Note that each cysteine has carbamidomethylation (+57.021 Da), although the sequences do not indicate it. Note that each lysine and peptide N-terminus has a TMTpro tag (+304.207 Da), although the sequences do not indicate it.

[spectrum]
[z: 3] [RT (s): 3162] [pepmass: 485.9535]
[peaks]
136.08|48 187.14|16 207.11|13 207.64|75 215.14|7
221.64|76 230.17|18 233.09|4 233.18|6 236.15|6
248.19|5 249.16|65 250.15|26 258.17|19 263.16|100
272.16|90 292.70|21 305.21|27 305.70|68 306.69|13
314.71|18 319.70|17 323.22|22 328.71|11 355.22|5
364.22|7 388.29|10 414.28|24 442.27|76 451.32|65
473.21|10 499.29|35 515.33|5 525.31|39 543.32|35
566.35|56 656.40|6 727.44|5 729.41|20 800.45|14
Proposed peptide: HTLAYDK
Confidence: 99%
Mods: only the fixed ones; Stretches of unproven order: none
Peak labels: 136.08 (imm(Y)) | 187.14 (internal TL-CO) | 215.14 (internal TL) | 221.64 (b_1(2+)) | 263.16 (b_2-H2O(2+)) | 272.16 (b_2(2+)) | 305.21 (tag ion) | 319.70 (b_3-H2O(2+)) | 328.71 (b_3(2+)) | 355.22 (b_4-H2O(2+)) | 364.22 (b_4(2+)) | 414.28 (a_1) | 442.27 (b_1) | 451.32 (y_1) | 515.33 (a_2) | 525.31 (b_2-H2O) | 543.32 (b_2) | 566.35 (y_2) | 656.40 (b_3) | 727.44 (b_4) | 729.41 (y_3) | 800.45 (y_4)

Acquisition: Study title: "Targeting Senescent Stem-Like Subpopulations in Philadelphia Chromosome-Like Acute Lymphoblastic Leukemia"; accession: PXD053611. Material from Mus musculus was analysed. Experimental condition: run type: fraction series; material: leukemia cells from xenograft; health: CRLF2-rearranged Ph-like B-cell acute lymphoblastic leukemia; treatment: ruxolitinib in vivo; extract: TiO2 phosphopeptide enrichment; mixed channels: ruxolitinib 0, 3, 7, 28, 56 days in two xenograft models; fraction: 20. Proteolytic enzyme: trypsin. Instrument: Q Exactive HF; fragmentation: HCD.